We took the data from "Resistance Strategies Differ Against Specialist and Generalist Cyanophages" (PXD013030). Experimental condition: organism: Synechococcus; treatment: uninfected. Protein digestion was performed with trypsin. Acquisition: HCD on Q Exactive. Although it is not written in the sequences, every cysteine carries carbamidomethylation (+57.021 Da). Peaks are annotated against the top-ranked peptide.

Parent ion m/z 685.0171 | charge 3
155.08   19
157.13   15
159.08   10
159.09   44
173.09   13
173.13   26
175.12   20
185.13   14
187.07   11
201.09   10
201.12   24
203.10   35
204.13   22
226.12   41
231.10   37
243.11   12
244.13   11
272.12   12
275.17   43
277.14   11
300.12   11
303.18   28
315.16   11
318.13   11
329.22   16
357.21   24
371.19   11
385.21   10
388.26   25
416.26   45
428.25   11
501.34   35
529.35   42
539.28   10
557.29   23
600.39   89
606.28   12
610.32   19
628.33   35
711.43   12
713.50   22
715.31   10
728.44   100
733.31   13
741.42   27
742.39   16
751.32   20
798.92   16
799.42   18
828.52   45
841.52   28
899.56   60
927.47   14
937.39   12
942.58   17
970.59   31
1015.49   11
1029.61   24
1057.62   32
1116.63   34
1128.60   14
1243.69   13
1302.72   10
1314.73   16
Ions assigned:
175.12: y1 +R
303.18: y2 +Q
416.26: y3 +L
529.35: y4 +L
600.39: y5 +A
728.44: y6 +Q
841.52: y7 +L
942.58: y8 +T
1029.61: y9 +S
1116.63: y10 +S
1302.72: y11 +W
231.10: b2 +TE
318.13: b3 +S
751.32: b7
937.39: b8 +W
742.39: y13-18^2+
300.12: b3-18
733.31: b7-18
203.10: a2
157.13: internal AL-28
185.13: internal AL
159.09: immonium W
Proposed peptides:
- TESFSQAWSSTLQALLQR (0.99)
PTMs: none; Calculated mass: 2052.0276 Da; Mass error: +0.9 ppm; Backbone bonds with an ion: 13 of 17; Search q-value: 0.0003
Probably co-isolated: ATAIAEAIADASAADLVLIAGK, charge 3, m/z 685.72; its peaks: b2 173.09, y2 204.13, b3 244.13, y3 275.17, b4 357.21, y4 388.26, b5 428.25, y5 501.34, b6 557.29, b7 628.33, b8 741.42, y8 828.52, y9 899.56, b10 927.47, y10 970.59, y11 1057.62, y13 1243.69, y14 1314.73